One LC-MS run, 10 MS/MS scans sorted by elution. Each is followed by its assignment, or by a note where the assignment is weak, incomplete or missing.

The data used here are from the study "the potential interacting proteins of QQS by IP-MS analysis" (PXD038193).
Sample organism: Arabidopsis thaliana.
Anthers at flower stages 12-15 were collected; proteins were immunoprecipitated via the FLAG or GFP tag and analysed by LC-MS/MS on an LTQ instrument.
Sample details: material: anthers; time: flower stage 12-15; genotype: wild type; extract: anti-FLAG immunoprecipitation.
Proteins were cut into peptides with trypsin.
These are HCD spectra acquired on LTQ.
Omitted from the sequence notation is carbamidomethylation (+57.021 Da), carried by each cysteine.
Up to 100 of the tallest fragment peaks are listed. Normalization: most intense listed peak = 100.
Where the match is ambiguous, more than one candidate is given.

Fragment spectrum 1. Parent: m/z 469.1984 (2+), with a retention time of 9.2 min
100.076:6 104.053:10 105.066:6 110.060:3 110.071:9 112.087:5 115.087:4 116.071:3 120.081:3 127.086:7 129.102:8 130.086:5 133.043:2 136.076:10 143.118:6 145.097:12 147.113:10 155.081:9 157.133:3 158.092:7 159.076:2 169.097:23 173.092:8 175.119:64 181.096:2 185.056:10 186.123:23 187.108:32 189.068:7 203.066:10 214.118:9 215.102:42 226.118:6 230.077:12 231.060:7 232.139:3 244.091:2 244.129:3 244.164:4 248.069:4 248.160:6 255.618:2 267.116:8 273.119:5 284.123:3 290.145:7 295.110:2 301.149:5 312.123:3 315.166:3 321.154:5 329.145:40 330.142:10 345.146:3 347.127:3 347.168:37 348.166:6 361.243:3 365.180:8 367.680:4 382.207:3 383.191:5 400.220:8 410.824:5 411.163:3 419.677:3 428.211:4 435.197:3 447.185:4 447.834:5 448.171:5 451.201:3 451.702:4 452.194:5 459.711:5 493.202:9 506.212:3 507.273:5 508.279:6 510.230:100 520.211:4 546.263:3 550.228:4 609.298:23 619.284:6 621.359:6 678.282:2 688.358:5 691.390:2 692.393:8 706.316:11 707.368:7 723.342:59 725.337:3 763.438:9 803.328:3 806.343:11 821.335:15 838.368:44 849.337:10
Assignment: MGAQDMER (0.75)
Peak assignments:
y1	175.12
y3	435.20
y4	550.23
y5	678.28
y7	806.34
b2	189.07
y1-NH3	158.09
imm. M	104.05
imm. R-NH3	112.09

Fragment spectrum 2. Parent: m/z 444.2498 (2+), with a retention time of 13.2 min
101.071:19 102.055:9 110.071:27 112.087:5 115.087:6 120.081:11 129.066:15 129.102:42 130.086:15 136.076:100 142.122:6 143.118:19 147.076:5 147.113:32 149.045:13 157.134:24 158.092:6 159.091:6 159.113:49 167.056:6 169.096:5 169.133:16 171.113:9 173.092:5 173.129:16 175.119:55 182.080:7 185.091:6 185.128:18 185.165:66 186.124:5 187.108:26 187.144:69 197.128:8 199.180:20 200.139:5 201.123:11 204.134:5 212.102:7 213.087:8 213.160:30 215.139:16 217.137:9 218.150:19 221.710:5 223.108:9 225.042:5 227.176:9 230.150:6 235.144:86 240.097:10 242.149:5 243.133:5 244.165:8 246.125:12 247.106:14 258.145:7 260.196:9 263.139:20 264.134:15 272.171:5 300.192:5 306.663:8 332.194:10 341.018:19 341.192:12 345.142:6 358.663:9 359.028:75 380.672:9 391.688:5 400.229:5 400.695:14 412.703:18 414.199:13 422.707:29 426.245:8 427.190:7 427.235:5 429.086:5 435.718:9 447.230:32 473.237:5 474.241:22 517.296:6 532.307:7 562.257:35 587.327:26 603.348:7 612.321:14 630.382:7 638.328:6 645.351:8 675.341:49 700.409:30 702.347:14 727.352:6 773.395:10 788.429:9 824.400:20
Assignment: IADFVHGK selected as M+1 (0.90); else VLLDGGASR (0.10)
More than one peptide fits the precursor and some of the fragments.
Elemental formula: C41H63N11O11 | Monoisotopic mass: 885.4709 Da
Peak assignments for the first candidate:
y1	147.11
y2	204.13
y3	341.19
y5	587.33
y6	702.35
y7	773.40
b2	185.13
b4	447.23
y1-H2O	129.10
y1-NH3	130.09
y2-H2O	186.12
y2-NH3	187.11
a2	157.13
imm. H	110.07
imm. F	120.08

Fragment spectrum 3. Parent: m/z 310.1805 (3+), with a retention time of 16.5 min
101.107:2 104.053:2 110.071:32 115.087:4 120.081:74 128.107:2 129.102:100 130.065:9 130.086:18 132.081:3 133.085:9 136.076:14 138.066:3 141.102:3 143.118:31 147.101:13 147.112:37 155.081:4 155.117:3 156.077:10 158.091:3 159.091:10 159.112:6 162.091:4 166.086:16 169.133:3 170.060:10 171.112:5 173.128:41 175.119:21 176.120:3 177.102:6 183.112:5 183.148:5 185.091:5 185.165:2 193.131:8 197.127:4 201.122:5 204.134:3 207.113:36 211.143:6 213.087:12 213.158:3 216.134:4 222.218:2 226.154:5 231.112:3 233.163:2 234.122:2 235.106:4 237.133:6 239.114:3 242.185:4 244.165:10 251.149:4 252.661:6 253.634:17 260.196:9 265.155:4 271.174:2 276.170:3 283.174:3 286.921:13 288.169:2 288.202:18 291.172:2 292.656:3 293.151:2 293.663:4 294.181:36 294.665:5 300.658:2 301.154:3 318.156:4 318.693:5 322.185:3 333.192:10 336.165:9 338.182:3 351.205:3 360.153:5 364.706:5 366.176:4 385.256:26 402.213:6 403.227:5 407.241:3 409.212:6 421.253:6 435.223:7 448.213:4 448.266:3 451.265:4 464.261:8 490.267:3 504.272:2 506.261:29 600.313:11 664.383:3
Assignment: SIKPTHVF (0.70)
Peak assignments:
y1	166.09
y2	265.16
y3	402.21
y5	600.31
y5²⁺	300.66
y6²⁺	364.71
y7²⁺	421.25
b2	201.12
b6	664.38
b2-H2O	183.11
a2	173.13
internal PTH-H2O	318.16
internal PTH	336.17
internal THV	338.18
internal KPTH	464.26
imm. K	101.11
imm. H	110.07
imm. F	120.08

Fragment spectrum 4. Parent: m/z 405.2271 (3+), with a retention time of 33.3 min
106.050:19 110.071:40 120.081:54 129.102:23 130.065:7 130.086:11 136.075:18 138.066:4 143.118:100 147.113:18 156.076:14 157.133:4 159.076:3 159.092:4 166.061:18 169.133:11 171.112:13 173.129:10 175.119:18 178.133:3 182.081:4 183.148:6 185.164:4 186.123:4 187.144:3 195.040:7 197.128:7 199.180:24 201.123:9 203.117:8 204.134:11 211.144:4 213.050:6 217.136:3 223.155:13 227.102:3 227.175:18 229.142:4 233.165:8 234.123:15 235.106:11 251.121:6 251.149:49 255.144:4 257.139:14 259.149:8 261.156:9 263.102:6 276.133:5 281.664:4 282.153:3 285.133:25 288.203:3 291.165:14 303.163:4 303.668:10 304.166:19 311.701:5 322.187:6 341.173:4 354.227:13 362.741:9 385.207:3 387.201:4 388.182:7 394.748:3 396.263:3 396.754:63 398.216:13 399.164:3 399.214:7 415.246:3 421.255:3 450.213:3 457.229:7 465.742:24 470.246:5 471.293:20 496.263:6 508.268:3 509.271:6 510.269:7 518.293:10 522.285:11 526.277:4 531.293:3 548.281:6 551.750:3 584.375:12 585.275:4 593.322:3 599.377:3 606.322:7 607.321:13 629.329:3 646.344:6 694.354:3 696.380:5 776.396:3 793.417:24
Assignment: GLLHFQLNSGK (0.99)
Elemental formula: C55H88N16O15 | Monoisotopic mass: 1212.6615 Da
Peak assignments:
y1	147.11
y2	204.13
y3	291.17
y5	518.29
y7	793.42
y8²⁺	465.74
y9²⁺	522.29
b2	171.11
b4	421.26
b6	696.38
y1-H2O	129.10
y1-NH3	130.09
y2-H2O	186.12
y4-H2O	387.20
y4-NH3	388.18
y6-NH3	629.33
y7-NH3	776.40
y8-NH3²⁺	457.23
a2	143.12
internal LHF	398.22
internal LHFQ	526.28
imm. H	110.07
imm. F	120.08

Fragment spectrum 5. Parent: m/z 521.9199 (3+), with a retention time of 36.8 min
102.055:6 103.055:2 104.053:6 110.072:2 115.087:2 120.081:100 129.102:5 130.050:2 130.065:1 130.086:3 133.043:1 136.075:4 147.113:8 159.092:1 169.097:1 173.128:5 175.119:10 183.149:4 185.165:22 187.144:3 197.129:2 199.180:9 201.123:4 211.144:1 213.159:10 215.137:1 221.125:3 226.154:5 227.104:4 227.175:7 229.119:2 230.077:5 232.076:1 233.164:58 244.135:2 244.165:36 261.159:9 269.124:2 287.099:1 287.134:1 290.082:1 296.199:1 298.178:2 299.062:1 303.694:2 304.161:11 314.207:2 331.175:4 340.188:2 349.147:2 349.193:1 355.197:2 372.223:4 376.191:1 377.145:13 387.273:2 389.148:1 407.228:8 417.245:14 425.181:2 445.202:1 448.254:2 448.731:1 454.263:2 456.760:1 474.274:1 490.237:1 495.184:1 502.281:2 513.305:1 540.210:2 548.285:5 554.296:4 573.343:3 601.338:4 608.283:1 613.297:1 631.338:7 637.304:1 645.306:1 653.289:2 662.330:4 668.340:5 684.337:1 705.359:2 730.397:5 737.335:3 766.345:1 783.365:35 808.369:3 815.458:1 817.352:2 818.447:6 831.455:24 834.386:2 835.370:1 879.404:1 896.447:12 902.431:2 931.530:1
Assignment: VPISGFEGDNMIER (0.95)
Elemental formula: C67H106N18O23S | Monoisotopic mass: 1562.7399 Da
Peak assignments:
y1	175.12
y2	304.16
y3	417.25
y4	548.29
y5	662.33
y7	834.39
b2	197.13
b5	454.26
b6	601.34
b9	902.43
y2-NH3	287.13
y5-NH3	645.31
y7-NH3	817.35
a6	573.34
internal GDN	287.10
internal PIS	298.18
internal PISG	355.20
imm. E	102.06
imm. M	104.05
imm. F	120.08

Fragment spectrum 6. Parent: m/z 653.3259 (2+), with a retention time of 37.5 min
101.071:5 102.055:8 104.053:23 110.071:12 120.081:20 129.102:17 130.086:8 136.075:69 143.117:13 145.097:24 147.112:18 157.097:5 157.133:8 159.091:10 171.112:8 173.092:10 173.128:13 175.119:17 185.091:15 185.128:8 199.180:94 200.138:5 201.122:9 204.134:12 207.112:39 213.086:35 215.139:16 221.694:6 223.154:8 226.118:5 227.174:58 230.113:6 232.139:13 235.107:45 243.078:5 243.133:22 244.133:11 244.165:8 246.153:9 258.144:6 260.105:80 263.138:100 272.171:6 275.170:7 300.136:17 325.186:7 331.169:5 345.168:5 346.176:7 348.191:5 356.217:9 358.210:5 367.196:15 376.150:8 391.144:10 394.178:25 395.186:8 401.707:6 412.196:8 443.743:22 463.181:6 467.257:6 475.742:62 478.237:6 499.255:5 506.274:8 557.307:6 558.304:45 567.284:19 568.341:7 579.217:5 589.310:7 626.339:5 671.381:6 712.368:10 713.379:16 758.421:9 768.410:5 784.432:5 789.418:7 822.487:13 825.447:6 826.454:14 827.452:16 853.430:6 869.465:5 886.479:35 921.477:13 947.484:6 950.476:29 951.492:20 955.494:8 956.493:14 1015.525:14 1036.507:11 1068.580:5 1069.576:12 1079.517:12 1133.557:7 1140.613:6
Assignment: TAPDYSLPWQK (0.98)
Elemental formula: C61H88N14O18 | Monoisotopic mass: 1304.6401 Da
Peak assignments:
y1	147.11
y2	275.17
y4	558.30
y5	671.38
y6	758.42
y7	921.48
y8	1036.51
y9	1133.56
y9²⁺	567.28
b2	173.09
y1-H2O	129.10
y1-NH3	130.09
y2-NH3	258.14
a2	145.10
imm. Q	101.07
imm. Y	136.08
imm. W	159.09

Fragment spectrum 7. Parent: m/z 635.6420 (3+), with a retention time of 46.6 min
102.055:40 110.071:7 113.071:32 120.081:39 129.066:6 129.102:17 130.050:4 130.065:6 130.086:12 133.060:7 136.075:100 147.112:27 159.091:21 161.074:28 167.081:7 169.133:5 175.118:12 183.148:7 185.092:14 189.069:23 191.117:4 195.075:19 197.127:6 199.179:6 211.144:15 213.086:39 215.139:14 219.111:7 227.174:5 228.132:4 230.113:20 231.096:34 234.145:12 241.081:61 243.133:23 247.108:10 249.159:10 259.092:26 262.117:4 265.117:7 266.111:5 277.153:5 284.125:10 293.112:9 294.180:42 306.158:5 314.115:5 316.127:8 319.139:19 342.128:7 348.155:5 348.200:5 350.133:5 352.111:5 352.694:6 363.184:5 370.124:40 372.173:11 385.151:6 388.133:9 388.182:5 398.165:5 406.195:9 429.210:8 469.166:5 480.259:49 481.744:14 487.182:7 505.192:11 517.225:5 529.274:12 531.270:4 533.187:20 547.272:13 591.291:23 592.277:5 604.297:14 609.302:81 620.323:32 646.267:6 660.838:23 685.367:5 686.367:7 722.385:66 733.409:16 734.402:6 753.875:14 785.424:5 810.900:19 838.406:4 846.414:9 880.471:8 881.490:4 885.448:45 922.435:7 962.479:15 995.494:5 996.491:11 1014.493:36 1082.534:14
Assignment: DPANWINPYEFRPER selected as M+1 (0.99)
Elemental formula: C87H122N24O25 | Monoisotopic mass: 1902.9013 Da | Protein's organism: Arabidopsis thaliana
Peak assignments:
y1	175.12
y5²⁺	352.69
y7	996.49
y8²⁺	547.27
y9²⁺	604.30
y10²⁺	660.84
y11²⁺	753.88
y12²⁺	810.90
y13²⁺	846.41
b2	213.09
b3	284.13
b4	398.17
y5-H2O	686.37
b2-H2O	195.08
b3-H2O	266.11
a2	185.09
imm. E	102.06
imm. F	120.08
imm. Y	136.08
imm. W	159.09

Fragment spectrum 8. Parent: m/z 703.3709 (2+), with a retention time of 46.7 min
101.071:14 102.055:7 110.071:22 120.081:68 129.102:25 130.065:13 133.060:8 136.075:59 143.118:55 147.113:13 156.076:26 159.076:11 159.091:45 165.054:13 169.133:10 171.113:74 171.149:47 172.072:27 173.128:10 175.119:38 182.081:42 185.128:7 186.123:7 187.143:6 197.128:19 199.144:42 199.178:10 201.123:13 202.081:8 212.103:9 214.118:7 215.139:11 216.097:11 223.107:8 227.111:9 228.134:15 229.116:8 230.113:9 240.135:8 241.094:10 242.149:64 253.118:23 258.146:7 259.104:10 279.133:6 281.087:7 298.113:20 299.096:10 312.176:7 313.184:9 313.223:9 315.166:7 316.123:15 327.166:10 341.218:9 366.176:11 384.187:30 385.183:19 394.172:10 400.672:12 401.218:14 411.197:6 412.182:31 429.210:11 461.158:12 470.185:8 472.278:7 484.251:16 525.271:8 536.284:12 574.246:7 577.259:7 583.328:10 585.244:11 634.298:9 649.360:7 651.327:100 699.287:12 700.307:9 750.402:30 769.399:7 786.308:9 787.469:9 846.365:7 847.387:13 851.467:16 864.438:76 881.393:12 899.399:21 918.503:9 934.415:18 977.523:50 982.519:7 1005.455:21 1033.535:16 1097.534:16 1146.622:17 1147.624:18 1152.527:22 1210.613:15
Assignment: NGSGLINVPMTFR (0.99)
Elemental formula: C61H100N18O18S | Monoisotopic mass: 1404.7184 Da
Peak assignments:
y1	175.12
y5	651.33
y6	750.40
y7	864.44
y8	977.52
y10	1147.62
b2	172.07
b3	259.10
b4	316.12
b5	429.21
y5-NH3	634.30
b3-H2O	241.09
b4-H2O	298.11
b4-NH3	299.10
b5-H2O	411.20
b5-NH3	412.18
b6-NH3	525.27
internal GSG	202.08
internal SGL-H2O	240.14
internal SGL	258.15
internal GSGL	315.17
internal LIN	341.22
imm. F	120.08

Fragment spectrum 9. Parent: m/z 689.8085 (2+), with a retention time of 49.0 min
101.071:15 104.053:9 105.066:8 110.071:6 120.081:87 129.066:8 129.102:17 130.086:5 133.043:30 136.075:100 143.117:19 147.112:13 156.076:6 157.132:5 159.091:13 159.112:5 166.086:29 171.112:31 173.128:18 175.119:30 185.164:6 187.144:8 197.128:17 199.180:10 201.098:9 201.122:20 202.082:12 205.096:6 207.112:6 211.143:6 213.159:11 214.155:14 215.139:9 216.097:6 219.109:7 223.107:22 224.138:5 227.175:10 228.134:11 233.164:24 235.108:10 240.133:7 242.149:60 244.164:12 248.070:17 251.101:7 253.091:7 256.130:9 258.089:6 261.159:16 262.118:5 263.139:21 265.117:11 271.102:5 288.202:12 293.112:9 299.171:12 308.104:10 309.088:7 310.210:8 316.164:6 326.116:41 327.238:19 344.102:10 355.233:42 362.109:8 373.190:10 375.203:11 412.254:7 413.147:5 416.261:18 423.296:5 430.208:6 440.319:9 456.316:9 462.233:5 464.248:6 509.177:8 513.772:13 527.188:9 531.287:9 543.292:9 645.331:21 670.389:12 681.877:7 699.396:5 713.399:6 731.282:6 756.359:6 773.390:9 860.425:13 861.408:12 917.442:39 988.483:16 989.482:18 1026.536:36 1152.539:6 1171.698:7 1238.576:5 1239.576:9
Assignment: FLNSSVGFGGSCF (0.95)
Elemental formula: C62H87N15O19S | Monoisotopic mass: 1377.6023 Da
Peak assignments:
y1	166.09
y2	326.12
y3	413.15
y5	527.19
y7	731.28
b2	261.16
b3	375.20
b4	462.23
y2-H2O	308.10
y5-H2O	509.18
a2	233.16
imm. F	120.08
imm. C(cam)	133.04

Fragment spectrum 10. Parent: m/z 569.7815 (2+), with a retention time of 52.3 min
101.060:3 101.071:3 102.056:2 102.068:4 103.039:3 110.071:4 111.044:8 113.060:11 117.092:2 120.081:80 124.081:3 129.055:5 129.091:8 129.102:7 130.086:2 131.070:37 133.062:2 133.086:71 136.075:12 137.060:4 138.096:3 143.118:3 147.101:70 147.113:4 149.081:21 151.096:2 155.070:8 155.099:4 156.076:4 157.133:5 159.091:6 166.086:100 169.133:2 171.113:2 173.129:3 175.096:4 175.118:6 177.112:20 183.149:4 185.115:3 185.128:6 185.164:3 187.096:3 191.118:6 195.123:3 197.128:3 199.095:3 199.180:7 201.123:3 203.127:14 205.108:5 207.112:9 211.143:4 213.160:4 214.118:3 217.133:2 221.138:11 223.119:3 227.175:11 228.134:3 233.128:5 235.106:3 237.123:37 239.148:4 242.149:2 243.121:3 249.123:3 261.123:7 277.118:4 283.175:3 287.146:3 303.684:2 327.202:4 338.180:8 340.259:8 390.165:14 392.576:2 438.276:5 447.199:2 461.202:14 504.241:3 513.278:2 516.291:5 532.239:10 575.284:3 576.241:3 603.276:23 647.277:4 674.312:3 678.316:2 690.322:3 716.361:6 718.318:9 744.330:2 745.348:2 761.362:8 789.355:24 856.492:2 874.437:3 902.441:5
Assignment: WPYEAAAIAF (0.99)
Elemental formula: C57H75N11O14 | Monoisotopic mass: 1137.5495 Da
Peak assignments:
y1	166.09
y2	237.12
b3	447.20
b4	576.24
b5	647.28
b6	718.32
b7	789.36
b8	902.44
a6	690.32
a7	761.36
internal AAA	214.12
internal AAAI	327.20
internal PYE	390.17
internal PYEA	461.20
internal PYEAA	532.24
internal PYEAAA	603.28
imm. E	102.06
imm. F	120.08
imm. Y	136.08
imm. W	159.09